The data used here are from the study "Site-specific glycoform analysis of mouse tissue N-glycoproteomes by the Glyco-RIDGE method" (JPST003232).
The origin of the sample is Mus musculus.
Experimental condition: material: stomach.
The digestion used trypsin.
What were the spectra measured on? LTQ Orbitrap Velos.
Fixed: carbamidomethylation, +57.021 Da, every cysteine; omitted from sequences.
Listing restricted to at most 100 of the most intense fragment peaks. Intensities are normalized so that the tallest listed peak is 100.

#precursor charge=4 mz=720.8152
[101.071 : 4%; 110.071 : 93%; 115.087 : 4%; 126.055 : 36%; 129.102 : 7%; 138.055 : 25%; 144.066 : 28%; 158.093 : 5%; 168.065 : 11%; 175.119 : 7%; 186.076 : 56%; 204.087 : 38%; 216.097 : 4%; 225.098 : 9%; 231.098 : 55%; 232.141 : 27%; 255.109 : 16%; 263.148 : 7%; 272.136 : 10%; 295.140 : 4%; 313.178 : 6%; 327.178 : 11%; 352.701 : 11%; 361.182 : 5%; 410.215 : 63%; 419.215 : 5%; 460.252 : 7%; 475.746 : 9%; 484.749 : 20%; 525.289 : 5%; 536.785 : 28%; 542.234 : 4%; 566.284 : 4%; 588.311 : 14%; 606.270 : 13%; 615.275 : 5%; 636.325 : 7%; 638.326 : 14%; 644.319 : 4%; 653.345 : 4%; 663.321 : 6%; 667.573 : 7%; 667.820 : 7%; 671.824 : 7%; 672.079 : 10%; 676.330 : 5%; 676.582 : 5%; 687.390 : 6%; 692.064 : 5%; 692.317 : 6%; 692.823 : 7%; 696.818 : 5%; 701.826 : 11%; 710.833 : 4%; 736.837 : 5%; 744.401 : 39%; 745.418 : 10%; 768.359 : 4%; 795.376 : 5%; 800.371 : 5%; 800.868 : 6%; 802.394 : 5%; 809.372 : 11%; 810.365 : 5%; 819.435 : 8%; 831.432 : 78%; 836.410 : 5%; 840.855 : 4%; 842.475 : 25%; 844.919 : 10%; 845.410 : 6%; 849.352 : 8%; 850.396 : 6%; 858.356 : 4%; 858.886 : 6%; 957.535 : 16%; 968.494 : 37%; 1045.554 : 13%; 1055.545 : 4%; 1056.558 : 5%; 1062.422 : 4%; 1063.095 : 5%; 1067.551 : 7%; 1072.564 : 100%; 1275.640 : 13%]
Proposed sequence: DRPRQPS[Phospho]PSQSSDS[Phospho]QVHSGVQVEGR
How sure: weak
Other contenders: DRPRQPS[Phospho]PS[Phospho]QSSDSQVHSGVQVEGR (very weak); DRPRQPS[Phospho]PSQSS[Phospho]DSQVHSGVQVEGR (very weak); DRPRQPS[Phospho]PSQS[Phospho]SDSQVHSGVQVEGR (very weak)
The peaks do not settle the modification site.
Peak identities (best match): {"101.07": "immonium Q", "110.07": "immonium H", "158.09": "y1-17", "175.12": "y1", "216.10": "int. SQ", "225.10": "int. HS", "232.14": "y2", "255.11": "b2-17", "263.15": "b4^2+", "272.14": "b2", "327.18": "b5^2+", "361.18": "y3", "410.22": "b7-98^2+", "460.25": "y4", "475.75": "y9-18^2+", "484.75": "y9^2+", "525.29": "b4", "566.28": "b10-98^2+", "588.31": "y5", "606.27": "b10-18^2+", "615.28": "b10^2+", "636.33": "b5-17", "653.35": "b5", "692.06": "y24^4+", "692.32": "y24^4+ iso1", "710.83": "b13-98^2+", "744.40": "y7", "831.43": "y8", "858.36": "b15-98^2+", "968.49": "y9", "1067.55": "y10"}